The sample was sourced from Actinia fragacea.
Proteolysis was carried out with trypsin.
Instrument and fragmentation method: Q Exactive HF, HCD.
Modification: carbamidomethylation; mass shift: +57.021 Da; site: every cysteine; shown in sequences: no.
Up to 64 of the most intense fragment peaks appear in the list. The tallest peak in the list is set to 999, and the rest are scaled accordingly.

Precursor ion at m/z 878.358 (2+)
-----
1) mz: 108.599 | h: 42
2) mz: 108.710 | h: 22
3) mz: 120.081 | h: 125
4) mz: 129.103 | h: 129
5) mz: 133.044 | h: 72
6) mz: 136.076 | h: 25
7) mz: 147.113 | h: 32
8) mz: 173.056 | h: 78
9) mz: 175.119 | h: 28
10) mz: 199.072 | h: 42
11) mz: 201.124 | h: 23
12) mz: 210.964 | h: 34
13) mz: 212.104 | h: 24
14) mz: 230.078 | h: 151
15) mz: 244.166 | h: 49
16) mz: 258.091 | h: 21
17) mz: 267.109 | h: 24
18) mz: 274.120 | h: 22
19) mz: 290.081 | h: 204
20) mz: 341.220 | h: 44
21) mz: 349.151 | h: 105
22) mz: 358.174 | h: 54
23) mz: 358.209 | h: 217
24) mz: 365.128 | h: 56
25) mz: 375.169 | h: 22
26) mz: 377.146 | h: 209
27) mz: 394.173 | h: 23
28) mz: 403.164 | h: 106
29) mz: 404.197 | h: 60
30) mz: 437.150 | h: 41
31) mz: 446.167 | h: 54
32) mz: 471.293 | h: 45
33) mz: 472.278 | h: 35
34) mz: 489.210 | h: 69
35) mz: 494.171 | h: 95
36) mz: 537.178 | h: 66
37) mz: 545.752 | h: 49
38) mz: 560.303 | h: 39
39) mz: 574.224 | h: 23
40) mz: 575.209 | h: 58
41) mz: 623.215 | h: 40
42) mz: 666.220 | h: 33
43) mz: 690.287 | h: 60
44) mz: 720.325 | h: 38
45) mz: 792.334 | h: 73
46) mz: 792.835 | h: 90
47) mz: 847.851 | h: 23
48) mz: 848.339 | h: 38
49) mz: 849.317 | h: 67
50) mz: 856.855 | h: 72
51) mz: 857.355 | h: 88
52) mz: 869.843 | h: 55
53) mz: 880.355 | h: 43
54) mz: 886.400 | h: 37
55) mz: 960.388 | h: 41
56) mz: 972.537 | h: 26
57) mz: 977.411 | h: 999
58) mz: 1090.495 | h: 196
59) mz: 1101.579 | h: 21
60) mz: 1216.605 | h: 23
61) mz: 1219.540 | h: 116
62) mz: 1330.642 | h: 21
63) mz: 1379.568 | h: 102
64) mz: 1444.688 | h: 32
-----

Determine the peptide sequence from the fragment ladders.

Precursor m/z 878.358, charge 2+, neutral mass 1754.701 Da.

y ladder, starting at 19.018 for water plus a proton, read from the C-terminus:
y1 147.113: +128.095 = K
y3 404.197: +257.084 = a gap that may be C(+57.02) + P, or E + Q (this step gives no order)
y4 560.303: +156.106 = R
y5 720.325: +160.022 = C(+57.02)
y6 880.355: +160.030 = C(+57.02)
y7 977.411: +97.056 = P
y8 1090.495: +113.084 = L/I
y9 1219.540: +129.045 = E
y10 1379.568: +160.028 = C(+57.02)
MH+ - last y ion: 376.14 = a stretch that the mass alone does not identify

b series, reading in from the N-terminus, initial value a proton (1.007):
b 173.056: +172.049 = a gap that may be D + G (this step gives no order)
b 230.078: +57.022 = G
b 377.146: +147.068 = F
b 537.178: +160.032 = C(+57.02)
b 666.220: +129.042 = E

The steps fix [gap 172.049]GFCELPCCR[gap 257.084]K, where a mass stands for residues that they leave open. Each L may be isoleucine.

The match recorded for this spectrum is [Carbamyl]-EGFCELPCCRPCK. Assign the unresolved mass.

172.049 Da is [Carbamyl]-E, whose residues add up to 172.048.
257.084 Da is PC[Carbamidomethyl], whose residues add up to 257.083.
Total: 1754.700 Da calculated, 1754.701 Da from the precursor.

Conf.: 0.90
Peak labels: 120.081 F immonium | 129.103 y1-H2O+ | 133.044 C(cam) immonium | 147.113 y1+ | 173.056 b1+ | 230.078 b2+ | 258.091 int. PC | 290.081 int. CE | 349.151 a3+ | 365.128 int. GFC | 377.146 b3+ | 403.164 int. CEL | 404.197 y3+ | 437.150 int. FCE | 489.210 y7++ | 494.171 int. GFCE | 537.178 b4+ | 545.752 y8++ | 560.303 y4+ | 574.224 int. PCCR | 666.220 b5+ | 690.287 y10++ | 720.325 y5+ | 792.334 y12++ | 792.835 y12++ iso1 | 869.843 p-NH3++ | 880.355 y6+ | 960.388 y7-NH3+ | 977.411 y7+ | 1090.495 y8+ | 1219.540 y9+ | 1379.568 y10+